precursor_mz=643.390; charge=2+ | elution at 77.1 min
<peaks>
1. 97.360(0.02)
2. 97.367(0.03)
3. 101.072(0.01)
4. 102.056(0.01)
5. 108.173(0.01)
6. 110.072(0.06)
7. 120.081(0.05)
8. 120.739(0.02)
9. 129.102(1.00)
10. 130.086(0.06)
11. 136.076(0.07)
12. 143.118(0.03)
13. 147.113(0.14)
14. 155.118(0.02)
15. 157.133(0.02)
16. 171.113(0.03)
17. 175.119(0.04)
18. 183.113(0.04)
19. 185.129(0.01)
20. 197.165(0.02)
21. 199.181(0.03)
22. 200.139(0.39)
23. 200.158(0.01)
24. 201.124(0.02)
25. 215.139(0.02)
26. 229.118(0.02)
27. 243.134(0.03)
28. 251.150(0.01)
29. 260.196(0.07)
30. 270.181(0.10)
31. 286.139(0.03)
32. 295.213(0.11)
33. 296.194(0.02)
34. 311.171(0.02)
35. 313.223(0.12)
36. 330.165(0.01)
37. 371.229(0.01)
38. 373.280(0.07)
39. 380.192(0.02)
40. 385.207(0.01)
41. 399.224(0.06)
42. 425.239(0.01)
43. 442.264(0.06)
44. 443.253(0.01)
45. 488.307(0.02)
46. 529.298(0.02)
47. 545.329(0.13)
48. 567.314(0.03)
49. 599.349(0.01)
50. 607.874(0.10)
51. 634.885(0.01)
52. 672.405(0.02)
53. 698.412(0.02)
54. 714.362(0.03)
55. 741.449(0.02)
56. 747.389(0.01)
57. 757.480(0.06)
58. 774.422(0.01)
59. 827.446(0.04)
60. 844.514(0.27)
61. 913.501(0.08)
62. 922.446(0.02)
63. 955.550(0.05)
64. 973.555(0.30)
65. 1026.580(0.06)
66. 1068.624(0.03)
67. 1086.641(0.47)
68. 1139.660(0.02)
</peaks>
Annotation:
ion	m/z
imm. E	102.056
y1-H2O	129.102
y1-NH3	130.086
y1	147.113
b2-NH3	183.113
b2	200.139
int. SL	201.124
int. LE-CO	215.139
int. DL	229.118
int. LE	243.134
y2	260.196
int. LVG	270.181
int. GDL	286.139
b3-H2O	295.213
b3-NH3	296.194
b3	313.223
int. LES	330.165
b7++	371.229
y3	373.280
int. LVGD	385.207
int. GDLI	399.224
b4-NH3	425.239
b4	442.264
int. LESL	443.253
y4	488.307
b5	529.298
y5	545.329
y11++	607.874
b7	741.449
y7	757.480
y8	844.514
b9	913.501
y9-H2O	955.550
y9	973.555
b10	1026.580
y10-H2O	1068.624
y10	1086.641
b11	1139.660
Peptide matches:
- AKLESLVGDLIK (very high, 99%)
Formula: C58H104N14O18
Monoisotopic mass: 1284.7653 Da
Matched intensity: 85%
Backbone bonds with an ion: 10 of 11
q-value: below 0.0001
Protein: Chaperone protein DnaK (dnaK, A1B4E9)
Residues: 299-310
Protein's organism: Paracoccus denitrificans
Neutral mass: 1284.765 Da
Order not shown by the fragments: L6-V7

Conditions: Organism(s): Paracoccus denitrificans SD1. Conditions of this sample: material: cells. Proteins were digested with trypsin. MS/MS on Orbitrap Exploris 480, fragmentation by HCD.